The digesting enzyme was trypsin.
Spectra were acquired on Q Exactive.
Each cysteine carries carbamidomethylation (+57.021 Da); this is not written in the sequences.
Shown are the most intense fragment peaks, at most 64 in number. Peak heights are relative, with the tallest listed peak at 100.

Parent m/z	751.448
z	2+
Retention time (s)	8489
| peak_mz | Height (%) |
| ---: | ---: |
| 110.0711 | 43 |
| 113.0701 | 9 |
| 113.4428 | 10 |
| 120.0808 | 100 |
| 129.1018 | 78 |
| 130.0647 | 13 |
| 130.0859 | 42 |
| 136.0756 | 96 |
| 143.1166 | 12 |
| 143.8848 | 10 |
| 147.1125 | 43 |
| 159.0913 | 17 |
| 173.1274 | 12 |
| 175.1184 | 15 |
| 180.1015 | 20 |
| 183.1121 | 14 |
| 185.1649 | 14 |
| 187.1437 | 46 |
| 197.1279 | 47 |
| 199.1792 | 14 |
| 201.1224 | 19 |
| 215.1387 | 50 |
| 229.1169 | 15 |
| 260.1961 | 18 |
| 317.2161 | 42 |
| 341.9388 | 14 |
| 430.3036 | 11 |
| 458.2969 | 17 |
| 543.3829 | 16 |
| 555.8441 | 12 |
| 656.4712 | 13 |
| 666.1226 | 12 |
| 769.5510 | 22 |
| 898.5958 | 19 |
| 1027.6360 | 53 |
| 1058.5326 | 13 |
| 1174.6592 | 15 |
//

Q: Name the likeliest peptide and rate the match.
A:
1. LTLM[Oxidation]EEILLLGLK (99%)

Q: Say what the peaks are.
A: y1 = 147.11; y2 = 260.20; y3 = 317.22; y4 = 430.30; y5 = 543.38; y6 = 656.47; y7 = 769.55; y8 = 898.60; y9 = 1027.64; y10 = 1174.66; b2 = 215.14; y1-H2O = 129.10; y1-NH3 = 130.09; b2-H2O = 197.13; a2 = 187.14

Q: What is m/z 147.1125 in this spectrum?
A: Peak m/z 147.1125 -> y1: the last residue (K), charge 1+.

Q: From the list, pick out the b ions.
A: b2.

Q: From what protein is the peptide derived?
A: GOLPH3 (MEDL_38802, A0A8S3SVT6), residues 48 to 60.

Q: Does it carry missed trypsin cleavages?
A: No.